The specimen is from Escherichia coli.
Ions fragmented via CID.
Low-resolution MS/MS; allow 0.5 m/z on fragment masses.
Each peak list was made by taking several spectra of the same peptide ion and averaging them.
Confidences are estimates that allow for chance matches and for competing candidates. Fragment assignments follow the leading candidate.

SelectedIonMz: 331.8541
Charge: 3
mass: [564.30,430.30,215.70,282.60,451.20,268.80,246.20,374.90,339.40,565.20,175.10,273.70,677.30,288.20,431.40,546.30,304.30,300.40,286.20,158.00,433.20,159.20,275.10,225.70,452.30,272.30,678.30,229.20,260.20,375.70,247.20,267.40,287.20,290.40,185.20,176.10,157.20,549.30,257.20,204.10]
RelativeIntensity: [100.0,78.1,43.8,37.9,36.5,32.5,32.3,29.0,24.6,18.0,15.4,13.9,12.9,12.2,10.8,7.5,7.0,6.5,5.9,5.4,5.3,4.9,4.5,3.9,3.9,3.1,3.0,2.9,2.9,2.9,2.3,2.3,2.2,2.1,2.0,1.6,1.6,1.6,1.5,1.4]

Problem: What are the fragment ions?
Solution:
ion	m/z
y1+	175.10
y2+	246.20
y4+	430.30
y4++	215.70
y5++	272.30
b4+	451.20
b5+	564.30
b5++	282.60
b6+	677.30
b6++	339.40
b7++	374.90
y2-NH3+	229.20
b4-H2O+	433.20
b5-H2O+	546.30
b5-H2O++	273.70
y4+ isotope	431.40
b4+ isotope	452.30
b5+ isotope	565.20
b6+ isotope	678.30

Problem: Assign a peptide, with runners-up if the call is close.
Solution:
* HPDTLLAAR 0.99

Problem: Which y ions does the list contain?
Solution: y1, y2, y4 and y5.

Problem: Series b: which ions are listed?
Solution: b4, b5, b6 and b7.

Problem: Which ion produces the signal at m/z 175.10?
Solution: The peak at m/z 175.10 comes from y1+, that is, the last residue (R), charge 1+.